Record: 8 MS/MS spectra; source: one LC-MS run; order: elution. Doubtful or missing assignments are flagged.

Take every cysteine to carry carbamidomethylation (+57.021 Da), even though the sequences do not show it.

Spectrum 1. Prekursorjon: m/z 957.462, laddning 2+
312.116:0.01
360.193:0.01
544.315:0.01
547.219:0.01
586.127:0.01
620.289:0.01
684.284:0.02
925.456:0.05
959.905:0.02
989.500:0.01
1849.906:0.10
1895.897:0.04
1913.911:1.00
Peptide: SEAMQHQIESTQAIGQR, probability 0.85
PTMs: none | Backbone bonds with an ion: 5 of 16 | Measured neutral mass: 1912.909 Da
Peaks accounted for: 360.193 y3; 544.315 y5; 547.219 b5; 684.284 b6; 989.500 y9; 1913.911 precursor

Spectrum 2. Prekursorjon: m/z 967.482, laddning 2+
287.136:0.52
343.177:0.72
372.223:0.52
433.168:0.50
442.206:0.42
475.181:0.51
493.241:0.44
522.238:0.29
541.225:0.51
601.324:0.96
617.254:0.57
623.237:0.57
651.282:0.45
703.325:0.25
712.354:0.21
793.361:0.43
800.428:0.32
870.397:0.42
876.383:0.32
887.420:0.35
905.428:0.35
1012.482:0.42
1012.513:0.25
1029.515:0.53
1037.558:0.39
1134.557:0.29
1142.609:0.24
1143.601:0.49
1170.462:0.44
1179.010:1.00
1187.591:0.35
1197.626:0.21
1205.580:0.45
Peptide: ASQAYQ[+0.9840]AALQTAQTQGPAK, probability 0.65 / ASQ[+0.9840]AYQAALQTAQTQGPAK, probability 0.15
The site of the modification is ambiguous.
Measured neutral mass: 1932.949 Da
Peaks accounted for (first sequence): 287.136 b3; 372.223 y4; 601.324 y6; 712.354 y7-NH3; 800.428 y8; 887.420 b9-H2O; 905.428 b9; 1012.513 y10-NH3; 1029.515 y10; 1134.557 b11; 1142.609 y11; 1187.591 b12-H2O; 1205.580 b12

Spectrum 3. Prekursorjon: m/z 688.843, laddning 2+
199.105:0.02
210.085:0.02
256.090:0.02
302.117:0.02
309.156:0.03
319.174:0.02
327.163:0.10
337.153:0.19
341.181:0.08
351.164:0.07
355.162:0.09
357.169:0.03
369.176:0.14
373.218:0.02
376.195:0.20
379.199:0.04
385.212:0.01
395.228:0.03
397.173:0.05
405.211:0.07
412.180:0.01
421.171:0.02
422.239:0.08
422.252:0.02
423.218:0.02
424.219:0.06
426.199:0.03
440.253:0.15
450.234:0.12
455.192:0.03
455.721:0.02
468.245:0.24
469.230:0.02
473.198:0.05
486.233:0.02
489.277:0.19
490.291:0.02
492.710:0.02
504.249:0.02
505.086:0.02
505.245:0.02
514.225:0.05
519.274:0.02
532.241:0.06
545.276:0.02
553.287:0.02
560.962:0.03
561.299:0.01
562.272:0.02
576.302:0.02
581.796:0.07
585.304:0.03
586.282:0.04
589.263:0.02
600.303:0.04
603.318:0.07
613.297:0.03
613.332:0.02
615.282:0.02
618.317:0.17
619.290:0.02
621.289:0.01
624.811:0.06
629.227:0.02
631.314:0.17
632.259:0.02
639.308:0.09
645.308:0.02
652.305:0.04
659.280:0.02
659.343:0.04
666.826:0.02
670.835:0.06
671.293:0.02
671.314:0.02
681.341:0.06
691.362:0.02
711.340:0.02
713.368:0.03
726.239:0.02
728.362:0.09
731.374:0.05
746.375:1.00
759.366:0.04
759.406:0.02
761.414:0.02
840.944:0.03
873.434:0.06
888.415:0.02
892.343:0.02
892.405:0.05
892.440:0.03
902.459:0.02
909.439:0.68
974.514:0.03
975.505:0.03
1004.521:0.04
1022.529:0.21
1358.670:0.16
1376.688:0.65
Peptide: VDGT[-18.0106]LYGAELGGSR, probability 0.85
PTMs: dehydration on T4 | Backbone bonds with an ion: 10 of 13 | Measured neutral mass: 1375.671 Da
Peaks accounted for: 319.174 y3; 337.153 b4-H2O; 355.162 b4; 369.176 int. DGT[-18.0106]L; 376.195 y4; 405.211 int. LYGA; 421.171 int. YGAE; 440.253 a5; 450.234 b5-H2O; 468.245 b5; 489.277 y5; 553.287 y11 2+; 581.796 y12 2+; 600.303 y6-H2O; 603.318 a6; 613.297 b6-H2O; 618.317 y6; 631.314 b6; 639.308 y13 2+; 728.362 y8-H2O; 731.374 a8; 746.375 y8; 759.366 b8; 888.415 b9; 892.405 y9-NH3; 909.439 y9; 1004.521 y10-H2O; 1022.529 y10; 1376.688 precursor

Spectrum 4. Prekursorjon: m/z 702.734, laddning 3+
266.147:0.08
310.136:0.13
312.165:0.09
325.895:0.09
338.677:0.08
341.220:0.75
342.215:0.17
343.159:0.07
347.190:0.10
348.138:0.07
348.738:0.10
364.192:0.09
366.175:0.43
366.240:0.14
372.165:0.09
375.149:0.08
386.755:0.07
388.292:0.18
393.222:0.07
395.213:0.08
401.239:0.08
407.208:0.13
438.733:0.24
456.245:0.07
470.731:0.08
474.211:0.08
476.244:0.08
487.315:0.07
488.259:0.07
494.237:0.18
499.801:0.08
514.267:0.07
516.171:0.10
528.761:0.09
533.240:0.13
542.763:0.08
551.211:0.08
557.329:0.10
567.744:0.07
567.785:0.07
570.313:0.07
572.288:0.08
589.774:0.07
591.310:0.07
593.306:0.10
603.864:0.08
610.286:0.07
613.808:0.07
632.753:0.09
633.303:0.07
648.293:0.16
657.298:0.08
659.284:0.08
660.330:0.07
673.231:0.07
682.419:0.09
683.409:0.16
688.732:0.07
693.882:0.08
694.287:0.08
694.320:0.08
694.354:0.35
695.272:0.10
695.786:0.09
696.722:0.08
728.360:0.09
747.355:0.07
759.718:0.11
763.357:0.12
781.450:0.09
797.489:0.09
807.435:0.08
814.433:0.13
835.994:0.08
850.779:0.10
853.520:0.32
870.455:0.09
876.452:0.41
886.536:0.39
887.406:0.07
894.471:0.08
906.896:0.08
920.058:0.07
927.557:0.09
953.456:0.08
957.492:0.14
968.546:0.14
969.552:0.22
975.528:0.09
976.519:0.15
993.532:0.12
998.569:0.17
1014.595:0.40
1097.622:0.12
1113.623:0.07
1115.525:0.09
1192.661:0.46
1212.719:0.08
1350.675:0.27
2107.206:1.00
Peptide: DHIAGVTLSVVQN[+0.9840]GQVVLKK, probability 0.70 / DHIAGVTLSVVQNGQ[+0.9840]VVLKK, probability 0.25
The site of the modification is ambiguous.
Measured neutral mass: 2105.180 Da
Peaks accounted for (first sequence): 338.677 b7-H2O 2+; 341.220 int. IAGV; 343.159 int. VQN[+0.9840]; 366.175 b3; 388.292 y3; 395.213 b8-H2O 2+; 401.239 int. VTLS; 438.733 b9-H2O 2+; 488.259 b10-H2O 2+; 494.237 b5; 557.329 y10 2+; 593.306 b6; 694.354 b7; 696.722 precursor-H2O 3+; 807.435 b8; 876.452 b9-H2O; 886.536 y8; 894.471 b9; 927.557 y18 2+; 975.528 b10-H2O; 993.532 b10; 1014.595 y9; 1212.719 y11

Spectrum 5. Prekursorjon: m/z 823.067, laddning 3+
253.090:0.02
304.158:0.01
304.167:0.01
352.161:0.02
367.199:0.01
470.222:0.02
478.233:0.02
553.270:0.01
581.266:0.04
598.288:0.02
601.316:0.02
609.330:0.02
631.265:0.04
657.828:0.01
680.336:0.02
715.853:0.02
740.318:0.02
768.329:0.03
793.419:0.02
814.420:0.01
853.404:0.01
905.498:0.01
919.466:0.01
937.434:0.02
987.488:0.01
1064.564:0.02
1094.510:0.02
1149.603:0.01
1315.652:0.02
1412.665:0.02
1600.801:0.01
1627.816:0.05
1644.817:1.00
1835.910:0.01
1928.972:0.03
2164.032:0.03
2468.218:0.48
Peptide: VATTRPETMLGDTGVAVHPDDER, probability 0.90
PTMs: none | Backbone bonds with an ion: 8 of 22 | Measured neutral mass: 2466.179 Da | Specificity: one end was not made by the enzyme
Peaks accounted for: 304.158 y2; 598.288 y11 2+; 609.330 b6-NH3; 631.265 y5; 715.853 b14 2+; 768.329 y6; 987.488 b9; 1094.510 y10; 1412.665 b14-H2O; 1600.801 b16; 2164.032 b21

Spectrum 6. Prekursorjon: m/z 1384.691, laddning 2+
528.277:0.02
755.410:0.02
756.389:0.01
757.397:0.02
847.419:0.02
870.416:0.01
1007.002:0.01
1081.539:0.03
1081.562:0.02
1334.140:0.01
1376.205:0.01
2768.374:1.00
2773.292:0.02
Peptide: VN[+0.9840]AVVQGSPLDPATMIGAQASEEQLNK, probability 0.35 / VNAVVQ[+0.9840]GSPLDPATMIGAQASEEQLNK, probability 0.20
The site of the modification is ambiguous.
Measured neutral mass: 2767.367 Da
Peaks accounted for (first sequence): 756.389 b8; 847.419 y7; 1007.002 y19 2+; 1081.562 b11; 1376.205 precursor-NH3 2+; 2768.374 precursor

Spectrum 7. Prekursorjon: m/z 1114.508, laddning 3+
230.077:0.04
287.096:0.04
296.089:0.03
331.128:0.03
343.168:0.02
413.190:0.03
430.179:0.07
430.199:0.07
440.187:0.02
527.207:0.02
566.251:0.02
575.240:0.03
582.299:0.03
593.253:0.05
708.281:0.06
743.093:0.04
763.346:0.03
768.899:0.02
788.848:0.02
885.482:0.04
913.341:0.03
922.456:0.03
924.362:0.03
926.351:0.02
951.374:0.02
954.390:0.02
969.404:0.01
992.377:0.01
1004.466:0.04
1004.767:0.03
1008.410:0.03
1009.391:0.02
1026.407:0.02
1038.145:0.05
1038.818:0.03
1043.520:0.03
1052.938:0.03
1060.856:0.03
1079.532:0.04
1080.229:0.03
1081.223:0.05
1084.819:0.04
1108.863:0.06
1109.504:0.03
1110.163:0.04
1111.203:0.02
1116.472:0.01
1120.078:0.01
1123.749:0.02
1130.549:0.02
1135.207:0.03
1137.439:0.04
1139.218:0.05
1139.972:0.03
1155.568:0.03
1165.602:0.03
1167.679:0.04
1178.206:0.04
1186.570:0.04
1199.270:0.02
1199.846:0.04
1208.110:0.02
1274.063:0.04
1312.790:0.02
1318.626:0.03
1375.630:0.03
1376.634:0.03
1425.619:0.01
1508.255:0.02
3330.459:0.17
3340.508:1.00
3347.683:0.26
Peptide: DNTVYDNFGCAMAANIAAQVANPEDLM[+15.9949]RPR selected as M+1, probability 0.30 / DNTVYDNFGCAM[+15.9949]AANIAAQVANPEDLMRPR selected as M+1, probability 0.30
The site of the modification is ambiguous.
Measured neutral mass: 3340.502 Da (M+1 peak)
Peaks accounted for (first sequence): 230.077 b2; 331.128 b3; 430.199 b4; 575.240 b5-H2O; 593.253 b5; 708.281 b6; 951.374 b8-H2O; 969.404 b8; 1008.410 b9-H2O; 1009.391 b9-NH3; 1026.407 b9; 1186.570 y22 2+; 3340.508 precursor

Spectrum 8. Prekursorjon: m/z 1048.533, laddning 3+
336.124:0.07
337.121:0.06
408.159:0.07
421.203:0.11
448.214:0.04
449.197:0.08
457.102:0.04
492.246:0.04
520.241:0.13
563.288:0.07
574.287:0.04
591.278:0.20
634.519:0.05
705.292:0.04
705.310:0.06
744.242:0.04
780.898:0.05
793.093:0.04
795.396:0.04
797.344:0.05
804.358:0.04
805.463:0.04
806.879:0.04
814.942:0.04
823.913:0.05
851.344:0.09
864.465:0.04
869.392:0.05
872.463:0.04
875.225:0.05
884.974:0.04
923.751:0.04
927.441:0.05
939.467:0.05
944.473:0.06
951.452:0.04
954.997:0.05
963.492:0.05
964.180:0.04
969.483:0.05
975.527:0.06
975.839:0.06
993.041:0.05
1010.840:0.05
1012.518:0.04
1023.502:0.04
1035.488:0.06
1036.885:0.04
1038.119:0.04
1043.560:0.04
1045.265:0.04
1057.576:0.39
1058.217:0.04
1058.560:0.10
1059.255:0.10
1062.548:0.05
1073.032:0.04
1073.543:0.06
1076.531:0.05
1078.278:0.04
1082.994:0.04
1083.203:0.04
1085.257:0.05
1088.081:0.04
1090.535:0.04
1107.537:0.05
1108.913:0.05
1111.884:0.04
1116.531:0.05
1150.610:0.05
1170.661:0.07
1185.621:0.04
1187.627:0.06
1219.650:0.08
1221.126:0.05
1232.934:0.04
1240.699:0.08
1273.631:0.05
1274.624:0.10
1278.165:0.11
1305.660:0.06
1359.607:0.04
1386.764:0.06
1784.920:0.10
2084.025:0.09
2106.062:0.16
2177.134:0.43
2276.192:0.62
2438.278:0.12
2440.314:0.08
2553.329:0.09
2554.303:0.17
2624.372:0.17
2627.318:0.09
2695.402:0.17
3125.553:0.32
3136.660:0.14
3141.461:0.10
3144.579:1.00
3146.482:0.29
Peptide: unassigned
Measured neutral mass: 3142.577 Da

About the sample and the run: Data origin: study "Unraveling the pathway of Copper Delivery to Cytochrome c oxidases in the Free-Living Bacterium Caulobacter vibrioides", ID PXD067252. The analysed material came from Caulobacter vibrioides NA1000. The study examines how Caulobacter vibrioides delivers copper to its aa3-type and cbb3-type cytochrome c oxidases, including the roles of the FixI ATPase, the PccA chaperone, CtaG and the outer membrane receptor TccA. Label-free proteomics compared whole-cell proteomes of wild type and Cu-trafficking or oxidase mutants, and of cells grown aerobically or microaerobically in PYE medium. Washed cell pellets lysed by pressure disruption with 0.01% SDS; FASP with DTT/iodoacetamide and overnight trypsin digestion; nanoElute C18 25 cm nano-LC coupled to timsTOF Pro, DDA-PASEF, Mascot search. Digestion was done with trypsin. Acquired on timsTOF Pro.